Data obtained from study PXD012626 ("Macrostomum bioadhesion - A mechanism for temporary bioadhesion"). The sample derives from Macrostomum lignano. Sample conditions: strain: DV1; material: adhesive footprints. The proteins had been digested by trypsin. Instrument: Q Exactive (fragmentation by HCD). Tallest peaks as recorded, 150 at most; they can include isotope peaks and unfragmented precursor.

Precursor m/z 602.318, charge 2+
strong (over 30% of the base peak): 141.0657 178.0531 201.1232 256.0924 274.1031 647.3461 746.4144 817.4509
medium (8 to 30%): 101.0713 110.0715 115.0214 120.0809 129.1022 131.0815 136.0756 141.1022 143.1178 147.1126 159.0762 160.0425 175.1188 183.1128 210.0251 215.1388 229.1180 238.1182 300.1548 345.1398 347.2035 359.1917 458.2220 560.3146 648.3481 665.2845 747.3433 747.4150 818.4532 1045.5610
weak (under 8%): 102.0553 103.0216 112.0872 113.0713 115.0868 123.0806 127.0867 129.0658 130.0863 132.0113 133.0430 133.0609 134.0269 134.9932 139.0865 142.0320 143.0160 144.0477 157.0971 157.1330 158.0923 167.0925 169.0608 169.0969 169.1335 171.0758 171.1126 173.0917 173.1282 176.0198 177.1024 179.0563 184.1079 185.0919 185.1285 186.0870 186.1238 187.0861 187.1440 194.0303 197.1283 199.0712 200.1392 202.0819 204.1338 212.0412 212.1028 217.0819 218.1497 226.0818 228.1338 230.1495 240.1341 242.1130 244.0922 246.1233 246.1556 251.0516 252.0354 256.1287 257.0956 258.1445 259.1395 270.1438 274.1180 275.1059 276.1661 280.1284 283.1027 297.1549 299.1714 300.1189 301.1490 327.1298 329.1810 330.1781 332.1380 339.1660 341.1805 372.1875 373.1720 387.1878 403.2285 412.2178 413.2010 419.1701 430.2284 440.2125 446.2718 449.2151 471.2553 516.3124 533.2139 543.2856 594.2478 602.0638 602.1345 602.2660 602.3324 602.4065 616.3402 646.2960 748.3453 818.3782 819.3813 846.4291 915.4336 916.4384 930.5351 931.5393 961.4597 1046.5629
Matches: {"GTDIAVSNVATR": "almost certain, 99%"}
Chemical formula: C49H86N16O19
Calculated mass: 1202.6255 Da
Explained intensity: 51%
Backbone bonds with an ion: 10 of 11
Neutral mass: 1202.621 Da
Identified fragments:
m/z 175.1188: y1
m/z 276.1661: y2
m/z 347.2035: y3
m/z 446.2718: y4
m/z 560.3146: y5
m/z 647.3461: y6
m/z 746.4144: y7
m/z 817.4509: y8
m/z 930.5351: y9
m/z 1045.5610: y10
m/z 159.0762: b2
m/z 274.1031: b3
m/z 387.1878: b4
m/z 458.2220: b5
m/z 158.0923: y1-NH3
m/z 259.1395: y2-NH3
m/z 330.1781: y3-NH3
m/z 543.2856: y5-NH3
m/z 141.0657: b2-H2O
m/z 256.0924: b3-H2O
m/z 440.2125: b5-H2O
m/z 131.0815: a2
m/z 359.1917: a4
m/z 430.2284: a5
m/z 143.1178: int. AV-CO
m/z 157.1330: int. IA-CO
m/z 171.1126: int. AV
m/z 173.0917: int. AT
m/z 185.1285: int. IA
m/z 199.0712: int. TD-H2O
m/z 201.1232: int. DI-CO
m/z 202.0819: int. SN
m/z 217.0819: int. TD
m/z 229.1180: int. DI
m/z 240.1341: int. AVS-H2O
m/z 258.1445: int. AVS
m/z 300.1548: int. DIA
m/z 301.1490: int. VSN
m/z 372.1875: int. AVSN
m/z 112.0872: imm R-NH3
m/z 257.0956: b3-H2O isotope
m/z 275.1059: b3 isotope
m/z 648.3481: y6 isotope
m/z 747.4150: y7 isotope
m/z 818.4532: y8 isotope
m/z 931.5393: y9 isotope
m/z 1046.5629: y10 isotope